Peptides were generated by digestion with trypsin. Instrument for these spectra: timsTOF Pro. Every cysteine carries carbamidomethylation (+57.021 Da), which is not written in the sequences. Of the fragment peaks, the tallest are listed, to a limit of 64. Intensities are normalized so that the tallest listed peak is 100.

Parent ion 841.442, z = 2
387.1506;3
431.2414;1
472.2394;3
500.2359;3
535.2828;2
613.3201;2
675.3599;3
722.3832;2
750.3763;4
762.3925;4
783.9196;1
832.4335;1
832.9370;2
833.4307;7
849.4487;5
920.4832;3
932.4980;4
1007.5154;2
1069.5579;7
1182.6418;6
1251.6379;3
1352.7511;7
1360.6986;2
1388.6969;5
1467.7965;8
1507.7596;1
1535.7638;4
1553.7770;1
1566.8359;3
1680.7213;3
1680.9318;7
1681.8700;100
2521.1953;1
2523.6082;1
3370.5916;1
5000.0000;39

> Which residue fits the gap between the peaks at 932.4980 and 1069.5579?
The separation is 137.0599, consistent with histidine (H) at residue mass 137.0589.

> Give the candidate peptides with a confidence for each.
DVDGIIHVASPFHFK 99%

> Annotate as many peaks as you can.
387.1506 → b4+
431.2414 → y3+
472.2394 → a5+
500.2359 → b5+
535.2828 → y9++
613.3201 → b6+
675.3599 → y5+
722.3832 → a7+
750.3763 → b7+
762.3925 → y6+
783.9196 → y14++
832.4335 → p-H2O++
832.9370 → p-H2O++ M+1
833.4307 → y7+
849.4487 → b8+
920.4832 → b9+
932.4980 → y8+
1007.5154 → b10+
1069.5579 → y9+
1182.6418 → y10+
1251.6379 → b12+
1352.7511 → y12+
1360.6986 → a13+
1388.6969 → b13+
1507.7596 → a14+
1535.7638 → b14+
1566.8359 → y14+
1681.8700 → p+

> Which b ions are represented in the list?
b4, b5, b6, b7, b8, b9, b10, b12, b13 and b14.

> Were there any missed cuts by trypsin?
There are none.

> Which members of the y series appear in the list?
y3, y5, y6, y7, y8, y9, y10, y12 and y14.

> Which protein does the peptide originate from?
NAD-dependent epimerase/dehydratase domain-containing protein (XAT740_LOCUS39398, A0A815SZQ0, Adineta ricciae), residues 73 to 87 (shared; other genes: 2).